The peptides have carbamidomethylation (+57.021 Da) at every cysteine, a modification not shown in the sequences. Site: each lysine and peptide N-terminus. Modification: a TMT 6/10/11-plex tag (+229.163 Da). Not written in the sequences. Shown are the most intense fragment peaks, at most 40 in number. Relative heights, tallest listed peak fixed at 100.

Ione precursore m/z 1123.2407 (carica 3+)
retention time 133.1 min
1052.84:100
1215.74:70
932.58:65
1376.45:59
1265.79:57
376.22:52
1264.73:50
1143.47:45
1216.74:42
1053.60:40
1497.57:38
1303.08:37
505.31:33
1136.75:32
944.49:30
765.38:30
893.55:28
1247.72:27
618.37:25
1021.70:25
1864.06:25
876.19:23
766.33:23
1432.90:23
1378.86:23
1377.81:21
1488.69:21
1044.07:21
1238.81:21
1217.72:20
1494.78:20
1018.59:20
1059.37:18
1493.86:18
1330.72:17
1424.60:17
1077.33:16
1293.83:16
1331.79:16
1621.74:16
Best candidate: QDAGETLDGVDYQQLQIENQQFLEK
Estimated probability: 99%
Modifications: only the fixed ones; Mass error: +0.5 ppm; Intensity explained: 53%; Bonds covered: 14 of 24; Measured neutral mass: 3366.700 Da; Residues the ladder does not order: Q1-L7, G9-V10, Q14-Q16, E18-N19
Peak assignments:
- y1, 376.22
- y2, 505.31
- y3, 618.37
- y4, 765.38
- y5, 893.55
- y6, 1021.70
- y8, 1264.73
- y9, 1377.81
- y15²⁺, 1077.33
- b7, 944.49
- b8, 1059.37
- b10, 1215.74
- b11, 1330.72
- b12, 1493.86
- b13, 1621.74
- b17²⁺, 1052.84
- y8-NH3, 1247.72
- b10 isotope, 1216.74
- b11 isotope, 1331.79
- y9 isotope, 1378.86
- b12 isotope, 1494.78

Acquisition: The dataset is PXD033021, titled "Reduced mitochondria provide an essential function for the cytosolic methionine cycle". Species sampled: Paratrimastix pyriformis. Conditions of this sample: material: cells; tmt channels: differential centrifugation subcellular fractions (LOPIT). The proteins had been digested by trypsin. Spectra were acquired by CID fragmentation; the instrument was Orbitrap Fusion. Fragment tolerance: 0.5 m/z.